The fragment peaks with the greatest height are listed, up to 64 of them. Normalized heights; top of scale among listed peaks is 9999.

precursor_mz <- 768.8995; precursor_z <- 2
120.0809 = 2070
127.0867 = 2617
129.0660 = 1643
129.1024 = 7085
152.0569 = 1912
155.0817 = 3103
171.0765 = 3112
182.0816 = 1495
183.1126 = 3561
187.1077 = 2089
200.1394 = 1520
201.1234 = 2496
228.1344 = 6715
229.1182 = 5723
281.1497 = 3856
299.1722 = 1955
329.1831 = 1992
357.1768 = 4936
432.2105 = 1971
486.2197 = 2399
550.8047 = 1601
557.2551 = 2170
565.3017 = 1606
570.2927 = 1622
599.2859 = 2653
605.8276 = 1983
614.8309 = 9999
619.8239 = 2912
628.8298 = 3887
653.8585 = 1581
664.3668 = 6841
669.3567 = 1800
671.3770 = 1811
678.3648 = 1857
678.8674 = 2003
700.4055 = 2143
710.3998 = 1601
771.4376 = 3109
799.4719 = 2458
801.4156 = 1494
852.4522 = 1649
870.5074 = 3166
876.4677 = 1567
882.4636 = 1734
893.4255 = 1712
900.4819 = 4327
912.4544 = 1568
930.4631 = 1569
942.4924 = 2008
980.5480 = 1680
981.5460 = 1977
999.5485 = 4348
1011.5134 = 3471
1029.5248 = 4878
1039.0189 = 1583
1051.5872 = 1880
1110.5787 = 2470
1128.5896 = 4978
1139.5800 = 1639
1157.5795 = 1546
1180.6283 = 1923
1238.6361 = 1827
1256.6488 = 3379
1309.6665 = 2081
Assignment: GAVEEAKKEGGTVVY
Confidence: almost certain
PTMs: none | Molecular formula: C67H109N17O24 | Calculated monoisotopic mass: 1535.7831 Da | Explained intensity: 35% | Cleavages seen: 10 of 14 | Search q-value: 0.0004 | Taxon: Homo sapiens | Measured neutral mass: 1535.784 Da
Assignments: 129.0660: b2, 182.0816: y1, 200.1394: a3, 228.1344: b3, 281.1497: y2, 329.1831: a4, 357.1768: b4, 486.2197: b5, 557.2551: b6, 570.2927: b12-H2O^2, 619.8239: b13-H2O^2, 628.8298: b13^2, 669.3567: b14-H2O^2, 678.3648: b14^2, 678.8674: b14^2 iso1, 852.4522: y8, 942.4924: b9, 980.5480: y9, 981.5460: y9 iso1, 1051.5872: y10, 1139.5800: b12-H2O, 1157.5795: b12, 1180.6283: y11, 1238.6361: b13-H2O, 1256.6488: b13, 1309.6665: y12

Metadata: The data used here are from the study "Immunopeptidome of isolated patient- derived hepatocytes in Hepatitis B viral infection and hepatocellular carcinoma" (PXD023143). The sample comes from Homo sapiens. Recorded for this sample: extract: HLA-I bound peptides (immunoprecipitation). Digestion enzyme: none used. Instrument used: Orbitrap Fusion Lumos. Fragmentation used: HCD.